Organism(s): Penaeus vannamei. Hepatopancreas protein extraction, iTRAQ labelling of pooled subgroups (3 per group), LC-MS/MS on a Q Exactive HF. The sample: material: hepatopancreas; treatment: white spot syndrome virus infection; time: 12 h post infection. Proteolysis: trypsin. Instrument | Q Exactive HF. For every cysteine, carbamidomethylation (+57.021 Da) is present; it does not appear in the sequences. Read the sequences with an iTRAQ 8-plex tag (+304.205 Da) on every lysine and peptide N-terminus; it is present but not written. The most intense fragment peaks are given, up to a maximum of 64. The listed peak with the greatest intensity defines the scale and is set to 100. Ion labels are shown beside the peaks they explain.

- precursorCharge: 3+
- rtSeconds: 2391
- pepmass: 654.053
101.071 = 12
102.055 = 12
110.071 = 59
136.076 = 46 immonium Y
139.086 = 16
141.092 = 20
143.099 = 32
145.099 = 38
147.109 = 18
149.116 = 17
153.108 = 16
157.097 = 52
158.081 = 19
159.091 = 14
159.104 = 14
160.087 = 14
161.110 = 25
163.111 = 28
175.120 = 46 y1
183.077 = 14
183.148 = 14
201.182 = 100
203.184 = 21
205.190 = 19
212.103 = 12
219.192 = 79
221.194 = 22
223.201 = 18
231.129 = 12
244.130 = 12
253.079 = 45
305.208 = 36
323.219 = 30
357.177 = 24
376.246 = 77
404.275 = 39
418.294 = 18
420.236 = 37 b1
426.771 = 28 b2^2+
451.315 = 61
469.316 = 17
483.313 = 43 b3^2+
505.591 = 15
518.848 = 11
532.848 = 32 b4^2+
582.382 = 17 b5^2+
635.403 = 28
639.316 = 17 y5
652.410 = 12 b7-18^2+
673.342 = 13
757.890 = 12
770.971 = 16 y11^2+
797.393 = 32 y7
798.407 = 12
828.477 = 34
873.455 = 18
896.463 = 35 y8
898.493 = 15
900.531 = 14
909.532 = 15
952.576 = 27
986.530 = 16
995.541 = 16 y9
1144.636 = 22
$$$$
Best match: DKLVVGTPFYGR
Confidence: confident, 99%
Modifications: only the fixed ones
Calculated mass: 1959.1403 Da
Order taken from the database: G6-T7, P8-G11